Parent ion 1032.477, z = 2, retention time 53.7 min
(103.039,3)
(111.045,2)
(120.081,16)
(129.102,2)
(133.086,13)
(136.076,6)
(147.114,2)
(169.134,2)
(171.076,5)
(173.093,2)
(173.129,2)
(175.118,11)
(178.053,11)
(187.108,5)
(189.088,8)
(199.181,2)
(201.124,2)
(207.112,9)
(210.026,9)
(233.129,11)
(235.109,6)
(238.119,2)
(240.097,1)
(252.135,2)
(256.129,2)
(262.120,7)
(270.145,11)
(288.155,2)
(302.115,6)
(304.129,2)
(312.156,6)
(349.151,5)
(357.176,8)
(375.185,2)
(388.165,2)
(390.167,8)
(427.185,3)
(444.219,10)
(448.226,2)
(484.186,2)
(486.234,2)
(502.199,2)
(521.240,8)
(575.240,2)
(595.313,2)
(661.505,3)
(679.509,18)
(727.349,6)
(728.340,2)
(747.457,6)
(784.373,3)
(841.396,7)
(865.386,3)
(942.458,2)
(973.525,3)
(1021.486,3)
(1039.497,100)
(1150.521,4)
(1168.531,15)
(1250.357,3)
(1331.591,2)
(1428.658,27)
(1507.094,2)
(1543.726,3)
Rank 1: STVSFNPYEPTGGPWGPDR (prob. 99%)
Elemental formula: C93H130N24O30; Explained intensity: 68%; Protein's organism: Mus musculus
Explained peaks: 1039.497 y10, 1428.658 y13, 120.081 imm. F, 1168.531 y11, 270.145 b3-H2O, 175.118 y1, 444.219 y4, 207.112 SF-CO internal, 357.176 b4-H2O, 189.088 b2, 390.167 PYE internal, 841.396 y8, 262.120 FN internal, 727.349 y6, 235.109 SF internal, 136.076 imm. Y, 187.108 VS internal, 171.076 b2-H2O, 349.151 SFN internal, 1150.521 y11-H2O, 1021.486 y10-H2O, 784.373 y7, 427.185 y4-NH3, 942.458 y9, 1331.591 y12, 256.129 PTG internal, 288.155 b3, 375.185 b4, 238.119 PTG-H2O internal, 173.129 TV-CO internal, 201.124 TV internal

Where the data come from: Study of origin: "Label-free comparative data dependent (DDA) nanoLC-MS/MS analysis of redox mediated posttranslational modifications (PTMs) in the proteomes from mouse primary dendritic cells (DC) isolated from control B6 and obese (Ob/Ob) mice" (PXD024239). This sample is of Mus musculus origin. The study asks whether obesity and type 2 diabetes-like metabolic conditions increase glycation, glycoxidation and carbonylation of proteins in antigen presenting cells. Dendritic cells were isolated from leptin-deficient Ob/Ob mice and age-matched C57BL/6 controls in biological triplicates, and label-free bottom-up proteomics mapped redox-mediated post-translational modifications. Proteins were proteolysed with trypsin. Instrument for these spectra: Q Exactive HF.